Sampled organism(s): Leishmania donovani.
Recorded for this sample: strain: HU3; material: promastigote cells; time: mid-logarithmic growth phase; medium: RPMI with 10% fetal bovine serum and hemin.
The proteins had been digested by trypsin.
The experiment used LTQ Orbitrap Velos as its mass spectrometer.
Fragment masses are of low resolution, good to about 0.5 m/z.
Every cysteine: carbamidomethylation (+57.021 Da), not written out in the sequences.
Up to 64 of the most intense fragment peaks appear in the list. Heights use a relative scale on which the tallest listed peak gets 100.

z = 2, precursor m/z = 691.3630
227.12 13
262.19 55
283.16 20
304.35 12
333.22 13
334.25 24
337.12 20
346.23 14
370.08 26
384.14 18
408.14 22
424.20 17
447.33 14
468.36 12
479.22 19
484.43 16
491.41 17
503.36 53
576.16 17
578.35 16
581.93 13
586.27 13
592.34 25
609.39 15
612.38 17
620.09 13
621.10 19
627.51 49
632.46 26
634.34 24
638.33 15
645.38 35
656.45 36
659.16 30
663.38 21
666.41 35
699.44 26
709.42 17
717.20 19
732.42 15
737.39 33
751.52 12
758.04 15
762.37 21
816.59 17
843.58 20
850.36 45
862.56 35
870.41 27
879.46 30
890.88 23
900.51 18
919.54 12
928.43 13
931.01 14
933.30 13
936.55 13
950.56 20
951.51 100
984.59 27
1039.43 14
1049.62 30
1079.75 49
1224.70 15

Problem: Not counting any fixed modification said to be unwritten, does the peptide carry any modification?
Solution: No, nothing to report.

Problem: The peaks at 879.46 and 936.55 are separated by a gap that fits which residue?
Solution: Spacing 57.09 -> glycine (G), residue mass 57.02.

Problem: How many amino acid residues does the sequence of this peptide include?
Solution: Peptide length = 13 residues.

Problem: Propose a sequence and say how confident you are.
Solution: SNTQTIAYGIGEK
Chance of being right: 0.90

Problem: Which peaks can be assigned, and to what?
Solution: y(3) at 333.22, y(5) at 503.36, y(6) at 666.41, y(7) at 737.39, y(8) at 850.36, y(9) at 951.51, y(10) at 1079.75, b(6) at 645.38, b(8) at 879.46, b(9) at 936.55, b(10) at 1049.62, b(7)-NH3 at 699.44, b(9)-NH3 at 919.54